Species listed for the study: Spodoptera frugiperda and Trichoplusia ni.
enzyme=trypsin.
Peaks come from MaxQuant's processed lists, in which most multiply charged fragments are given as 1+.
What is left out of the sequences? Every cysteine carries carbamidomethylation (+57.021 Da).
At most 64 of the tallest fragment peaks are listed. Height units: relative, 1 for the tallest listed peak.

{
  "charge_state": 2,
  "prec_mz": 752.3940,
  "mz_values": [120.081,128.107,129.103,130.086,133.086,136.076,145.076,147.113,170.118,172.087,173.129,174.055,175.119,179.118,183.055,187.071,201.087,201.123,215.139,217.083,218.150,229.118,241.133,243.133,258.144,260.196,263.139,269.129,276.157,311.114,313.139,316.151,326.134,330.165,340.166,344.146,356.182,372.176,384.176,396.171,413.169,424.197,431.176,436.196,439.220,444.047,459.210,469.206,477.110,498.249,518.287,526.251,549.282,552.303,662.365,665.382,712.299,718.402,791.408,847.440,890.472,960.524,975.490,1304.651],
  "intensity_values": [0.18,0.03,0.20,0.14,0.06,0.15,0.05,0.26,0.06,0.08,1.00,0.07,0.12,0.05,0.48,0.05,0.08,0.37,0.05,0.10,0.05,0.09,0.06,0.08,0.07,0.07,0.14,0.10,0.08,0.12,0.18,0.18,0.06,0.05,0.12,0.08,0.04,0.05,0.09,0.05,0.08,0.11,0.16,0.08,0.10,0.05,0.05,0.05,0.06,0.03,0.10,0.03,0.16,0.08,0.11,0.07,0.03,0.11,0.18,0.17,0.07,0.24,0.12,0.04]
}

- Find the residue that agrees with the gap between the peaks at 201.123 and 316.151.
  The gap amounts to 115.028; the matching residue is aspartate (D) at residue mass 115.027.

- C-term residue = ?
  Lysine [K].

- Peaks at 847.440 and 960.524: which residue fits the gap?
  The step is 113.084; leucine or isoleucine (L/I) has residue mass 113.084 and matches it.

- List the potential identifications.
  SIDDILESIEELK
Conf.: secure

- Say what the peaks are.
  - 129.103: y1-H2O
- 130.086: y1-NH3
- 147.113: y1
- 173.129: a2
- 201.123: b2
- 260.196: y2
- 316.151: b3
- 330.165: internal LES
- 344.146: internal IDD
- 372.176: internal IEE
- 413.169: b4-H2O
- 431.176: b4
- 459.210: internal ESIE
- 518.287: y4
- 526.251: b5-H2O
- 718.402: y6
- 847.440: y7
- 960.524: y8

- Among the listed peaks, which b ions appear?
  b2, b3 and b4.

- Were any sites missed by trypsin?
  Missed sites: 0.

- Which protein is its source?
  Probable oligoribonuclease (LOC118276273, A0A2H1VBG2, Spodoptera frugiperda), residues 194 to 206.

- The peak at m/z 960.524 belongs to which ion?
  m/z 960.524 represents y8, namely the last 8 residues (LESIEELK), charge 1+.